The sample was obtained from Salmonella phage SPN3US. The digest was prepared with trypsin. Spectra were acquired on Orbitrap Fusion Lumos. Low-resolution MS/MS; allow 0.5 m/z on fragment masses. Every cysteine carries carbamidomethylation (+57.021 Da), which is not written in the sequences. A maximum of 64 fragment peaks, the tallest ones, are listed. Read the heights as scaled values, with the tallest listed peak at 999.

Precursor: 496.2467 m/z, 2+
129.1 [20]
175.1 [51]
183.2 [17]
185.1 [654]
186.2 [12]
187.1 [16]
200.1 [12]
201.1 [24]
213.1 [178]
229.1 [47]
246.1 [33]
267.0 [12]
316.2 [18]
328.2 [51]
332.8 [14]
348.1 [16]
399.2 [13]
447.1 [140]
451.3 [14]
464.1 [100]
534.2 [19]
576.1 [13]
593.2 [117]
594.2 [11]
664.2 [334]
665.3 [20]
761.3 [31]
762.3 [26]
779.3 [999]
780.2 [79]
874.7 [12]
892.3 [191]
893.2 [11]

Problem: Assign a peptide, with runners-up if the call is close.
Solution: VLDAEW(diox)AR
Estimated confidence: 90%

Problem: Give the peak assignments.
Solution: 175.1 y_1; 246.1 y_2; 464.1 y_3; 593.2 y_4; 664.2 y_5; 779.3 y_6; 892.3 y_7; 213.1 b_2; 328.2 b_3; 229.1 y_2-NH3; 761.3 y_6-H2O; 185.1 a_2; 447.1 y_3-NH3 or y_7^2+; 594.2 y_4 isotope; 665.3 y_5 isotope; 780.2 y_6 isotope; 893.2 y_7 isotope

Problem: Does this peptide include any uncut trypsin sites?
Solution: No, none.